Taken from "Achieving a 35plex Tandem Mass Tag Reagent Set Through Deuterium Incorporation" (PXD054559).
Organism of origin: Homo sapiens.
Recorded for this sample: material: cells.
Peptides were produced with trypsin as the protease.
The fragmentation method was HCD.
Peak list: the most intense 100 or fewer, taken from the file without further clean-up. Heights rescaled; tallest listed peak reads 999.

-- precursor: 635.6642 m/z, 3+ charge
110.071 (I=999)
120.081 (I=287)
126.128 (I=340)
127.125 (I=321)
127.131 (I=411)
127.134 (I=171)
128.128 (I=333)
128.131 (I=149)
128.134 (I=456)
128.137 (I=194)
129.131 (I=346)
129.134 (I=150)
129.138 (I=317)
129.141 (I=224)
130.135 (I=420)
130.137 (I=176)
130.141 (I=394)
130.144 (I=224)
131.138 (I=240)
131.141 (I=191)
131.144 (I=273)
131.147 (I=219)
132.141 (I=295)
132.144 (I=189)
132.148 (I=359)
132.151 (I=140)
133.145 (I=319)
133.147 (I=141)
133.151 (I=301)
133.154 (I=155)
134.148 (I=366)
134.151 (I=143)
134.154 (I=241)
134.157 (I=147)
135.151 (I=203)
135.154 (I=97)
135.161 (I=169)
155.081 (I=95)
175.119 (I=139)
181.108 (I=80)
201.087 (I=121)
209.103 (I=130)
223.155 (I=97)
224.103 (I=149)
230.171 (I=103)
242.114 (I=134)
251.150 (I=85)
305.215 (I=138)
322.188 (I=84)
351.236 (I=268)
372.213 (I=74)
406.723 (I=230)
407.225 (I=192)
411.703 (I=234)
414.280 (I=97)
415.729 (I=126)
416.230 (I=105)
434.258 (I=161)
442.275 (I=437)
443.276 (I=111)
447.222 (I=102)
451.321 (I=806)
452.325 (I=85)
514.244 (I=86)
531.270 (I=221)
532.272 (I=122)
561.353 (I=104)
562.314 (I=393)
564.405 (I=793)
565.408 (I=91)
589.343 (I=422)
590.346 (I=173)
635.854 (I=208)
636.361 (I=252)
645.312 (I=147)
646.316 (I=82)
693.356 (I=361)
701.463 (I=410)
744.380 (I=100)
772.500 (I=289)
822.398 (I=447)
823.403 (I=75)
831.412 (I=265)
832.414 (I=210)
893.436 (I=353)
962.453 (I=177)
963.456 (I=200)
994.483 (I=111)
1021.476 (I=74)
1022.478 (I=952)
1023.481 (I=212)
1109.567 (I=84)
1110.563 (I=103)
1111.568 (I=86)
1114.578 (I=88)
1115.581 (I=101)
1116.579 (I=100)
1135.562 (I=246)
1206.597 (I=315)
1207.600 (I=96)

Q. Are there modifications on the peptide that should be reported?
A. Yes, it bears a TMTpro tag on the N-terminus.

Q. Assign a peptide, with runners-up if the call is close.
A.
* [TMTpro]-HFPGSLMSVNPGMAR	99%

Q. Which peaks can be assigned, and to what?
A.
175.119 y1
531.270 y5
645.312 y6
744.380 y7
831.412 y8
962.453 y9
442.275 b1
589.343 b2
372.213 b4^2+
415.729 b5^2+
209.103 y4-NH3^2+
514.244 y5-NH3
406.723 b5-H2O^2+
414.280 a1
561.353 a2
224.103 internal PGS-H2O
242.114 internal PGS
110.071 H immonium
120.081 F immonium
305.215 cleaved tag
126.128 reporter
127.125 reporter
127.131 reporter
127.134 reporter
128.128 reporter
128.131 reporter
128.134 reporter
128.137 reporter
129.131 reporter
129.134 reporter
129.138 reporter
129.141 reporter
130.135 reporter
130.137 reporter
130.141 reporter
130.144 reporter
131.138 reporter
131.141 reporter
131.144 reporter
131.147 reporter
132.141 reporter
132.144 reporter
132.148 reporter
132.151 reporter
133.145 reporter
133.147 reporter
133.151 reporter
133.154 reporter
134.148 reporter
134.151 reporter
134.154 reporter
134.157 reporter
135.151 reporter
135.154 reporter
135.161 reporter
407.225 b5-H2O^2+ iso1
416.230 b5^2+ iso1
443.276 b1 iso1
532.272 y5 iso1
590.346 b2 iso1
646.316 y6 iso1
832.414 y8 iso1
963.456 y9 iso1
Further peaks fit a co-eluting peptide: [TMTpro]-EQMEAEIAHLK[TMTpro] [z=3] - y1 451.321, b2 562.314, y2 564.405, b3 693.356, y3 701.463, y4 772.500, b4 822.398, b5 893.436, b6 1022.478, b7 1135.562, b8 1206.597